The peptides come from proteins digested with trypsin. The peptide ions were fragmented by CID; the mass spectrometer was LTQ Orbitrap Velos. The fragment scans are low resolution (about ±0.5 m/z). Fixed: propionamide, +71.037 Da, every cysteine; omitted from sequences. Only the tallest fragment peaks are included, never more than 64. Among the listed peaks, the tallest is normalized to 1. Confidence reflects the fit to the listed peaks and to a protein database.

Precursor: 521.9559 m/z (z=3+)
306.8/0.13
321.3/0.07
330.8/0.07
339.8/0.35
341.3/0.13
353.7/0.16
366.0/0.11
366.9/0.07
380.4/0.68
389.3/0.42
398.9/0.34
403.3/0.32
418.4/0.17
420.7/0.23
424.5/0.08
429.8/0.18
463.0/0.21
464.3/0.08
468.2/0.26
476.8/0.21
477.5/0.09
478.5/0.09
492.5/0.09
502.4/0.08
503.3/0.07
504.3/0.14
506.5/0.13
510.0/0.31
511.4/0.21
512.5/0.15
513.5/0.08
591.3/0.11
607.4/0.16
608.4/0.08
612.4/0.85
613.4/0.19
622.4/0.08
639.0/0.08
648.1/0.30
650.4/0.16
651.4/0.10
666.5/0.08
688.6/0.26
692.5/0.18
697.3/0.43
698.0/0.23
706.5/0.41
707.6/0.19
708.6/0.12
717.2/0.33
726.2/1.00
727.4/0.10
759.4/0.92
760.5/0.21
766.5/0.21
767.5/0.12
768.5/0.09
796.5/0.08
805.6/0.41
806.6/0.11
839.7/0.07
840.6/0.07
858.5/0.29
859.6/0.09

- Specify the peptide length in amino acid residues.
  15 amino acid residues.

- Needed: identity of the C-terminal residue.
  Lysine (K).

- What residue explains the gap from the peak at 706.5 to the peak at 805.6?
  Gap of 99.1 observed, consistent with residue mass 99.1 for valine (V).

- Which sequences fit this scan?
  LGVIHSVVFSGFSSK
Estimated confidence: 99%

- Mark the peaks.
  321.3 y3, 468.2 y4, 612.4 y6, 759.4 y7, 380.4 y7++, 858.5 y8, 429.8 y8++, 591.3 y11++, 648.1 y12++, 697.3 y13++, 726.2 y14++, 607.4 b6, 706.5 b7, 353.7 b7++, 805.6 b8, 403.3 b8++, 476.8 b9++, 622.4 b12++, 502.4 b5-H2O, 511.4 b10-H2O++, 608.4 b6 isotope, 613.4 y6 isotope, 707.6 b7 isotope, 760.5 y7 isotope, 806.6 b8 isotope, 859.6 y8 isotope